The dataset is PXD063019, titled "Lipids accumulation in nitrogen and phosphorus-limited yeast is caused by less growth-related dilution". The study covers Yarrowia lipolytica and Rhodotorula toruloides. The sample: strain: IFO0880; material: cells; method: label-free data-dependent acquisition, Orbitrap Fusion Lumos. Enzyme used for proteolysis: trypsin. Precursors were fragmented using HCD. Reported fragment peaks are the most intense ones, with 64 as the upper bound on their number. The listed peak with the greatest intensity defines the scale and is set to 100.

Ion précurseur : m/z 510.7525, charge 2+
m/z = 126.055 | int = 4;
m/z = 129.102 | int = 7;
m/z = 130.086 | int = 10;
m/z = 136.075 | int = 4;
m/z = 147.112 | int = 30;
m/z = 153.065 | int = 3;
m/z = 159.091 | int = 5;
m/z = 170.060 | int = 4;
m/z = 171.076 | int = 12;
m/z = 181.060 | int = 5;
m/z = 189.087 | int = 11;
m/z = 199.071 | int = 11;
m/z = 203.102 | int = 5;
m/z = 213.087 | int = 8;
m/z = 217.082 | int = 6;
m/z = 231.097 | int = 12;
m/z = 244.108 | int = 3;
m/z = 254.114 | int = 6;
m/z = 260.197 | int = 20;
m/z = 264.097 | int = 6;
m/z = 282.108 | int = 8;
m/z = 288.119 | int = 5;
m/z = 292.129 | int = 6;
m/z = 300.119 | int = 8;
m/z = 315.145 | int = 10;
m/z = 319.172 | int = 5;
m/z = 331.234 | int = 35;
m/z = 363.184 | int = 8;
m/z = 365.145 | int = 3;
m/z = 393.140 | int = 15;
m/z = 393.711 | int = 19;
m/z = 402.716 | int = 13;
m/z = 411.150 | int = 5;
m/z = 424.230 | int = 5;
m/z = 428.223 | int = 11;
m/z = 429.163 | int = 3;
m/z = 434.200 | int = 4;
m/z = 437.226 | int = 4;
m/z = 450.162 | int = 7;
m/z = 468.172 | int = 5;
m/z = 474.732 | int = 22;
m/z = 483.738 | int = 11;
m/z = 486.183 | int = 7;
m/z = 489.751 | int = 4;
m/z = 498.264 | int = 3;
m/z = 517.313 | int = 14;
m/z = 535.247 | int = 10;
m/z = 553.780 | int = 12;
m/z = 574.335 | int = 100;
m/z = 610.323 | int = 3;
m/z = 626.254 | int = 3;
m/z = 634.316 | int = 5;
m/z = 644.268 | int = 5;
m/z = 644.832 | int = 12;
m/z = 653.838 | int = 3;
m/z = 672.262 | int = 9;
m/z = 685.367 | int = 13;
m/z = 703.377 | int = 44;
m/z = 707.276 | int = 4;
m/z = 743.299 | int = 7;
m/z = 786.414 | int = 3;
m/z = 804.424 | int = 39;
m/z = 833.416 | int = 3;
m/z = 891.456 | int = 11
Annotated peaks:
mz,ion
147.112,y_1+ +K
260.197,y_2+ +L
331.234,y_3+ +A
517.313,y_4+ +W
574.335,y_5+ +G
703.377,y_6+ +E
804.424,y_7+ +T
402.716,y_7++
891.456,y_8+ +S
217.082,b_2+ +ES
129.102,y_1-H2O+
130.086,y_1-NH3+
685.367,y_6-H2O+
786.414,y_7-H2O+
393.711,y_7-H2O++
437.226,y_8-H2O++
199.071,b_2-H2O+
300.119,b_3-H2O+
429.163,b_4-H2O+
486.183,b_5-H2O+
672.262,b_6-H2O+
743.299,b_7-H2O+
189.087,a_2+
203.102,internal TE-CO
213.087,internal TE-H2O
231.097,internal TE
244.108,internal GW
288.119,internal TEG
315.145,internal GWA
159.091,imm W
Suggested sequence: ESTEGWALK
Assignment confidence: 99%
Modifications: none
Chemical formula: C45H69N11O16
Calculated monoisotopic mass: 1019.4924 Da
Precursor mass error: -1.9 ppm
Share of listed intensity explained: 67%
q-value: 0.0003
Order not fixed by the main ion series: none
Probably mixed in: TRLPHNQMQISVVTDGSR/4 at m/z 510.52, with y_3+ 319.172, y_4+ 434.200, y_5+ 535.247, y_6+ 634.316